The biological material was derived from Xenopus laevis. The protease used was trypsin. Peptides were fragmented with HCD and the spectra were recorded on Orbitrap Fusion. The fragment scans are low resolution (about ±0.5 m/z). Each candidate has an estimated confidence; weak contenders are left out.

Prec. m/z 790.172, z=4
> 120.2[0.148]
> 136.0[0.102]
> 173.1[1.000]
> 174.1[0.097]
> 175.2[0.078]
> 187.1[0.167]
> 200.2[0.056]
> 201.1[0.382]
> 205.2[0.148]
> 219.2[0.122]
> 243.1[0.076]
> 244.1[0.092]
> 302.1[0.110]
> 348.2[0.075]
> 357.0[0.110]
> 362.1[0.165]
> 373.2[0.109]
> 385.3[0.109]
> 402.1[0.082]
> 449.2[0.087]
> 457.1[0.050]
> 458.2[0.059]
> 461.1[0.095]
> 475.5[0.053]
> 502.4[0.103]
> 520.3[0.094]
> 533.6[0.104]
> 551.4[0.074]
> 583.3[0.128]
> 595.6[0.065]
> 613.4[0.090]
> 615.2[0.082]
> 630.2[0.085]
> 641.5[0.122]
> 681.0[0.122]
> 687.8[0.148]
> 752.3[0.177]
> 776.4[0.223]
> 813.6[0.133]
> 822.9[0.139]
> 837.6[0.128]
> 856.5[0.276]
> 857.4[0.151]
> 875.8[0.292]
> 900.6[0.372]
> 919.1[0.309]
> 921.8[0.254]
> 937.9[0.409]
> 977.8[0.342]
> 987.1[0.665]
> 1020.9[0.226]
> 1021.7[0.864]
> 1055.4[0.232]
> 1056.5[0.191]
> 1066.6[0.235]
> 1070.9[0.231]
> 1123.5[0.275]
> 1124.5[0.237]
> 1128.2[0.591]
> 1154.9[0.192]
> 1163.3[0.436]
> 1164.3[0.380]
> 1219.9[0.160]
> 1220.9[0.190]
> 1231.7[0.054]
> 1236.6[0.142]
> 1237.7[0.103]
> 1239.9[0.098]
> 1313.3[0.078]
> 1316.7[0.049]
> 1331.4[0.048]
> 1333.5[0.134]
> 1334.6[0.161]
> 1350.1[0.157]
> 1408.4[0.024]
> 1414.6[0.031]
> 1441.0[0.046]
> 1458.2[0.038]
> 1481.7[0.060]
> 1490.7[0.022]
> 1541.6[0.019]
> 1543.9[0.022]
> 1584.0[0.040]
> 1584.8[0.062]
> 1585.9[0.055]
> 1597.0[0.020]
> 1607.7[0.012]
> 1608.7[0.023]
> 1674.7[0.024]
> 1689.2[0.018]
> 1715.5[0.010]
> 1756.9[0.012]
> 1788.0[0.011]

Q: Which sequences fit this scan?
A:
  SIFGEDALANVSIEKPIHLGPEASVTGHIR: 99%

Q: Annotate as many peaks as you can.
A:
immonium F: 120.2
a2: 173.1
b2: 201.1
b3: 348.2
y7²⁺: 385.3
y5: 583.3
b18³⁺: 641.5
y21³⁺ or y7-NH3: 752.3
y23³⁺: 813.6
y16²⁺: 856.5
y25³⁺: 875.8
y27³⁺: 937.9
y18²⁺: 977.8
y19²⁺: 1020.9
y10: 1066.6
y20²⁺: 1070.9
y11: 1123.5
y11 13C: 1124.5
y22²⁺: 1163.3
y23²⁺: 1219.9
y12: 1236.6
y12 13C: 1237.7
y15: 1584.0

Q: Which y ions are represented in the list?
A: y5, y7, y10, y11, y12, y15, y16, y18, y19, y20, y22, y23, y25 and y27.

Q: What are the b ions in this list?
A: b2, b3 and b18.